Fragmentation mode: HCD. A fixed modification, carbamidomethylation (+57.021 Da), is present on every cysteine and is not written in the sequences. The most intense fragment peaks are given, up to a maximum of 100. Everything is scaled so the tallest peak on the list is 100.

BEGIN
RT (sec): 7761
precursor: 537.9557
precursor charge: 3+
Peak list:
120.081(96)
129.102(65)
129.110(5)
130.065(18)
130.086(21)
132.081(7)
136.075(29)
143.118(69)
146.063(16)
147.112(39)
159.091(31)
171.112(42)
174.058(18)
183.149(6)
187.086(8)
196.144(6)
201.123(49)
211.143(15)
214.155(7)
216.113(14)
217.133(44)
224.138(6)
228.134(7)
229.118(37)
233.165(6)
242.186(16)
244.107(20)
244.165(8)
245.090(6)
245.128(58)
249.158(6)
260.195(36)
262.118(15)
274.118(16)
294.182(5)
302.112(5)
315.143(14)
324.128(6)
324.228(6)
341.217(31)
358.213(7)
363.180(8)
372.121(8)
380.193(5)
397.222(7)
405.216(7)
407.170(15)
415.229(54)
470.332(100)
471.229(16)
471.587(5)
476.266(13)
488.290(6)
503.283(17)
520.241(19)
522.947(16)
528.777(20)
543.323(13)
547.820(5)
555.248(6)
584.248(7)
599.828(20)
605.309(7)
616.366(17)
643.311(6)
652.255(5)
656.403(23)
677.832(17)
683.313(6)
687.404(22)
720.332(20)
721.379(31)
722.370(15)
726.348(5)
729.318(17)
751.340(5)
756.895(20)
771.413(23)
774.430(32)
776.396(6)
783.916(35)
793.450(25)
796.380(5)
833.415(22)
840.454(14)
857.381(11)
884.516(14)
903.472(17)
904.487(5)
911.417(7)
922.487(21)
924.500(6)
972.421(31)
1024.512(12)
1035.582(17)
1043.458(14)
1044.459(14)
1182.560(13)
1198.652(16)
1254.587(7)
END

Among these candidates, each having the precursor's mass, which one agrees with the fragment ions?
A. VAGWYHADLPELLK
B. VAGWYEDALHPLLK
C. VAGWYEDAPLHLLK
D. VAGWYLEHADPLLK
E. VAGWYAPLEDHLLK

The answer is D. b and y ions matched in the spectrum: 9 for A, 10 for B, 9 for C, 13 for D and 9 for E.

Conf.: 99%
Assignments:
y(1) 147.112
y(2) 260.195
y(4) 470.332
y(6) 656.403
y(7) 793.450
y(8) 922.487
y(9) 1035.582
y(10) 1198.652
y(10)(2+) 599.828
y(12)(2+) 721.379
y(13)(2+) 756.895
b(2) 171.112
b(3) 228.134
y(1)-H2O 129.102
y(1)-NH3 130.086
y(2)-H2O 242.186
y(8)-H2O 904.487
a(2) 143.118
int. AGW 315.143
int. HAD 324.128
int. PLL 324.228
int. LEH 380.193
int. GWY 407.170
imm. Y 136.075
imm. W 159.091